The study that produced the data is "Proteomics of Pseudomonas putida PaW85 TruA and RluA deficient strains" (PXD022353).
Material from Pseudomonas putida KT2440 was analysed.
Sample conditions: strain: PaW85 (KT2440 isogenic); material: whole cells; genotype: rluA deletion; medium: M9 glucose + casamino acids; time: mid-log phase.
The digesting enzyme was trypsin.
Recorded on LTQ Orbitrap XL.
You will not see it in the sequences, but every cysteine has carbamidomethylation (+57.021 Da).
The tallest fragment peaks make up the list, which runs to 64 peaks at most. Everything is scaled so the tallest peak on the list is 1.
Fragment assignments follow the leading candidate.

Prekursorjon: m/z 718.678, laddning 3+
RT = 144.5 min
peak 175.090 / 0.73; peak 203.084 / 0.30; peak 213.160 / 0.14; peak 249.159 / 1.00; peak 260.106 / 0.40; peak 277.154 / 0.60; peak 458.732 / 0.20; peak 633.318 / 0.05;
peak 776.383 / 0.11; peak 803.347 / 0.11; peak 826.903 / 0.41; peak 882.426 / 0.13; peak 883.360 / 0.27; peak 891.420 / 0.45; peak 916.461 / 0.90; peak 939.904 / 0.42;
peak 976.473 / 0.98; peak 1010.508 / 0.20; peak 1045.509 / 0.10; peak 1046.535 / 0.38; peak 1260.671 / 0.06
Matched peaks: 633.318 = y5; 1046.535 = y9; 1260.671 = y11; 776.383 = y13²⁺; 826.903 = y14²⁺; 891.420 = y15²⁺; 976.473 = y17²⁺; 203.084 = b2; 260.106 = b3; 882.426 = y15-H2O²⁺; 175.090 = a2
Best match: AMGLETCMTLGKLDQEQTK
How sure: fairly confident
PTMs: only the fixed ones | Molecular formula: C88H152N24O32S3 | Monoisotopic mass: 2153.0167 Da | Bonds covered: 8 of 18 | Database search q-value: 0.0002 | From protein: Biotin synthase (bioB, Q88QX2) | Protein positions: 128-146 | Neutral mass: 2153.012 Da | Order not shown by the fragments: A1-M2, C7-M8, T9-L10, G11-D14, Q15-K19